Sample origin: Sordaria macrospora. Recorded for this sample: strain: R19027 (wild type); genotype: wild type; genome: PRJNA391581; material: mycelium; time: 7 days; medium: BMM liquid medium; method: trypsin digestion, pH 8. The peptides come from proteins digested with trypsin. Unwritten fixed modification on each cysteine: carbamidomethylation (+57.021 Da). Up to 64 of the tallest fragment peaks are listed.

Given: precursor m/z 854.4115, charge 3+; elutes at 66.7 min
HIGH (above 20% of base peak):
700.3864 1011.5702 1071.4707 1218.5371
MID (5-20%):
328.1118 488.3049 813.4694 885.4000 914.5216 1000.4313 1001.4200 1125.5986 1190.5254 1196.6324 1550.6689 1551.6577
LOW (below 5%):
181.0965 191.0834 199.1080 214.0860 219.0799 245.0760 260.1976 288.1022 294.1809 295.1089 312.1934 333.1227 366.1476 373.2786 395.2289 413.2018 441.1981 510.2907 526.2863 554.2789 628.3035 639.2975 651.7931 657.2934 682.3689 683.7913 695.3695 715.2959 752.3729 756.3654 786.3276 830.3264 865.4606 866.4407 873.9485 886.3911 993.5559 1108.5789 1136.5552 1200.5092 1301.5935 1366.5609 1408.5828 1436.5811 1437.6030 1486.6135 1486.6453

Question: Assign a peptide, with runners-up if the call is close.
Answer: GLDEGRQEDAFM(ox)ANPTLPDDLLK
Probability: 99%

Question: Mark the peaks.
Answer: 1011.5702 [y9+] | 700.3864 [y6+] | 1071.4707 [b10+] | 1218.5371 [b11+] | 813.4694 [y7+] | 1000.4313 [b9+] | 1125.5986 [y10+] | 914.5216 [y8+] | 1196.6324 [y11+] | 1550.6689 [b14+] | 488.3049 [y4+] | 328.1118 [internal PDD] | 885.4000 [b8+] | 333.1227 [internal M(ox)AN] | 441.1981 [internal LPDD] | 993.5559 [y9-H2O+] | 554.2789 [internal PDDLL] | 294.1809 [internal PTL-H2O] | 181.0965 [internal PT-H2O] | 219.0799 [internal M(ox)A] | 1486.6453 [b14-CH4SO+] | 295.1089 [internal FM(ox)] | 639.2975 [internal PTLPDD] | 373.2786 [y3+] | 1200.5092 [b11-H2O+] | 366.1476 [internal AFM(ox)] | 756.3654 [b7+] | 199.1080 [internal PT] | 245.0760 [internal DE] | 682.3689 [y6-H2O+] | 1108.5789 [y10-NH3+] | 628.3035 [b6+] | 191.0834 [internal M(ox)A-CO] | 312.1934 [internal PTL] | 260.1976 [y2+]

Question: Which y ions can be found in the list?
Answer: y2, y3, y4, y6, y7, y8, y9, y10 and y11.